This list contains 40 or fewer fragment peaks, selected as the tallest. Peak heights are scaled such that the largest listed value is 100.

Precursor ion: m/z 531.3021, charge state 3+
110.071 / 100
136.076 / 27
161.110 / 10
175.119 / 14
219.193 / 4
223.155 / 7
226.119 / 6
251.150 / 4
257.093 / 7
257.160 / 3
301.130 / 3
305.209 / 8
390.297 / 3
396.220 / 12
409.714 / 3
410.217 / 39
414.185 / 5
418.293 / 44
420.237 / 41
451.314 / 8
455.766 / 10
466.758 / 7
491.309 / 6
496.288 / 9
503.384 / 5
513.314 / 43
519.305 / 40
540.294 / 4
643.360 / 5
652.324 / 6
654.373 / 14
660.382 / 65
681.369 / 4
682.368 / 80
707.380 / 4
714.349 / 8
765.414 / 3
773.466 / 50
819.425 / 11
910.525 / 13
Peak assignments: 175.119: y1 +R; 513.314: y4 +PQL; 257.160: y4++; 660.382: y5 +F; 773.466: y6 +I; 910.525: y7 +H; 455.766: y7++; 420.237: b1 +(+304.21)-D; 519.305: b2 +V; 682.368: b3 +Y; 819.425: b4 +H; 410.217: b4++; 466.758: b5++ +I; 540.294: b6++ +F; 496.288: y4-NH3; 643.360: y5-NH3; 491.309: a2; 654.373: a3; 223.155: internal HI-CO; 226.119: internal PQ; 251.150: internal HI; 301.130: internal YH; 110.071: immonium H; 136.076: immonium Y
Candidates, best first:
#1 (+304.21)-DVYHIFPQLR: 99%
Chemical formula: C68[13C]7H114N19[15N]O18; Calculated mass: 1590.8825 Da; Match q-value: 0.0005; From protein: Uncharacterized protein (PTTT1_LOCUS3832, A0A8J9WYY4); Location: 828-837; Species: Phaeodactylum tricornutum; Measured neutral mass: 1590.884 Da; Stretches of unproven order: P7-L9

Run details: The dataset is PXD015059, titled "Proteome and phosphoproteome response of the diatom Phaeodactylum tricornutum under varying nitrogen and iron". Species sampled: Phaeodactylum tricornutum. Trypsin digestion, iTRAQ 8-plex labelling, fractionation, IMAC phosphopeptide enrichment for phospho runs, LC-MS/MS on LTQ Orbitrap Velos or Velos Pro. The sample: material: cells. The proteins were cleaved with trypsin. The spectra were recorded on LTQ Orbitrap Velos.